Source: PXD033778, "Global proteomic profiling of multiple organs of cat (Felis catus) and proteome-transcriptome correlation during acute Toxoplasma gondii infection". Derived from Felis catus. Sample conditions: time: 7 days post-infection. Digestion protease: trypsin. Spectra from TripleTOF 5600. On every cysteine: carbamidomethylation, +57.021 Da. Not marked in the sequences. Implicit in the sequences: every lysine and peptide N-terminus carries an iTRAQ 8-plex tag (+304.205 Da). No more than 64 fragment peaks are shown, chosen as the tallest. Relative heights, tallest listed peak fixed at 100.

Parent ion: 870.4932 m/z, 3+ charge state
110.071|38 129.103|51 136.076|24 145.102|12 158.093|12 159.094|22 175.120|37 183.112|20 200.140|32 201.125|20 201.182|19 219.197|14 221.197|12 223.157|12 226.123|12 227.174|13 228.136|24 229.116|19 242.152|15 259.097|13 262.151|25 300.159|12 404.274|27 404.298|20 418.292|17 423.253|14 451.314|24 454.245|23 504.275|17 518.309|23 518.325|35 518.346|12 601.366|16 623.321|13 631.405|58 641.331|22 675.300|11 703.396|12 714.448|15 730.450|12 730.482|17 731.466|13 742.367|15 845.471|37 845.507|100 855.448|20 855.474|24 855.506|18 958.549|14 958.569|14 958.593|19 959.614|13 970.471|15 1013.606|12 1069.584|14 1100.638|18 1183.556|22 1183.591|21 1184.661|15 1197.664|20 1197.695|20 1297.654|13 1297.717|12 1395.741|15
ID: VNIVDLQQVINVDLTHIESR
ID confidence: 90%
Calculated mass: 2608.4491 Da; Matched intensity: 39%; Bonds covered: 14 of 19; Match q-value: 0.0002; Protein: E3 UFM1-protein ligase 1 (UFL1, A0ABI7WWA1); Residues whose order the peaks leave open: V9-I10, V12-D13, L14-T15, I17-E18
Marked peaks:
175.120	y_1
262.151	y_2
504.275	y_4
641.331	y_5
855.474	y_7
1069.584	y_9
1183.591	y_10
1395.741	y_12
404.274	b_1
518.325	b_2
631.405	b_3
730.482	b_4
845.507	b_5
958.593	b_6
158.093	y_1-NH3
623.321	y_5-H2O
1197.664	b_8-NH3
110.071	H immonium